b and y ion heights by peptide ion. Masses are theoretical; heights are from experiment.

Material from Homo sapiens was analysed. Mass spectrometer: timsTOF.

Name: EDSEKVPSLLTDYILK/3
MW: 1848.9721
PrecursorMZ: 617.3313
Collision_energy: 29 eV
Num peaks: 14
373.281 92 y3
433.255 89 y7^2+
536.344 36 y4
549.787 100 b10^2+
581.840 66 y10^2+
651.371 37 y5
688.315 39 b6
695.421 79 y12^2+
752.419 59 y6
803.459 98 y14^2+
865.503 100 y7
978.587 40 y8
985.484 87 b9
1199.615 23 b11

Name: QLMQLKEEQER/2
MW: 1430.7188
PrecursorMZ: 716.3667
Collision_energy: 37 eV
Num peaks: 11
373.190 48 b3
432.220 25 y3
501.249 100 b4
561.263 67 y4
690.305 63 y5
818.400 25 y6
871.471 39 b7
931.484 70 y7
1000.513 44 b8
1059.543 58 y8
1190.583 35 y9

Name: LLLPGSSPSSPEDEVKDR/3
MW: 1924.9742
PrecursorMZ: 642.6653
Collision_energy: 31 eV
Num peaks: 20
227.175 46 b2
340.259 31 b3
381.193 54 y6^2+
418.241 38 y3
494.241 71 y8^2+
517.309 25 y4
537.757 67 y9^2+
629.799 66 y11^2+
646.352 37 y5
673.315 24 y12^2+
745.342 32 y14^2+
761.379 40 y6
793.868 100 y15^2+
850.410 23 y16^2+
852.483 17 b9
890.421 39 y7
987.474 25 y8
1074.506 21 y9
1161.538 23 y10
1258.591 12 y11

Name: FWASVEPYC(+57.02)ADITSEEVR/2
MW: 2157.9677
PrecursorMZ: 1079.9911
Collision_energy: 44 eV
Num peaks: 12
405.192 82 b3
492.224 71 b4
532.273 63 y4
619.305 59 y5
720.335 100 b6
720.352 35 y6
817.388 74 b7
833.436 27 y7
1211.519 29 b10
1439.630 27 b12
1439.647 28 y12
1568.690 61 y13

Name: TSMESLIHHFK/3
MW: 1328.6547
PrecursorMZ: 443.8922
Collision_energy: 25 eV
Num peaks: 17
294.181 72 y2
320.127 58 b3
397.737 61 y6^2+
431.240 45 y3
505.775 40 y8^2+
536.202 27 b5
568.299 48 y4
571.295 85 y9^2+
592.282 59 b10^2+
614.811 100 y10^2+
649.286 46 b6
681.383 42 y5
762.370 29 b7
794.467 55 y6
881.499 46 y7
1010.542 57 y8
1036.488 46 b9

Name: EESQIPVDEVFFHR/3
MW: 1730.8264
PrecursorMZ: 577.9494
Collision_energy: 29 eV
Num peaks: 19
312.178 25 y2
459.246 35 y3
474.183 25 b4
475.230 37 y7^2+
524.764 30 y8^2+
573.291 100 y9^2+
587.267 36 b5
606.315 22 y4
629.833 63 y10^2+
705.383 30 y5
783.388 9 b7
801.899 18 y13^2+
834.426 39 y6
949.453 41 y7
1027.458 18 b9
1048.521 13 y8
1126.526 13 b10
1145.574 28 y9
1258.658 8 y10

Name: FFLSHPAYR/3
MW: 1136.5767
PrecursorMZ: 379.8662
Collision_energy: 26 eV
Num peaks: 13
253.640 42 y4^2+
295.144 27 b2
322.169 30 y5^2+
338.182 33 y2
365.685 59 y6^2+
409.219 30 y3
422.227 12 y7^2+
495.761 28 y8^2+
506.272 100 y4
643.331 20 y5
730.363 23 y6
800.409 14 b7
843.447 13 y7

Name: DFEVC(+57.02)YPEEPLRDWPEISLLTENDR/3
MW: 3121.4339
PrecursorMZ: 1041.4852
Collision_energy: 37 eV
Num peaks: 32
263.103 62 b2
392.145 91 b3
404.189 19 y3
491.214 67 b4
533.231 33 y4
634.279 70 y5
643.833 54 y11^2+
651.244 84 b5
736.873 26 y12^2+
747.363 30 y6
768.345 21 b12^2+
814.308 38 b6
860.447 38 y7
911.360 42 b7
918.898 47 b14^2+
947.479 26 y8
977.505 27 y16^2+
1040.403 19 b8
1042.026 30 y17^2+
1060.563 17 y9
1088.488 42 b17^2+
1132.004 100 b18^2+
1155.074 69 y19^2+
1169.446 38 b9
1188.546 41 b19^2+
1236.606 47 y20^2+
1245.088 43 b20^2+
1286.659 32 y11
1295.612 22 b21^2+
1316.621 49 y21^2+
1366.155 32 y22^2+
1430.677 23 y23^2+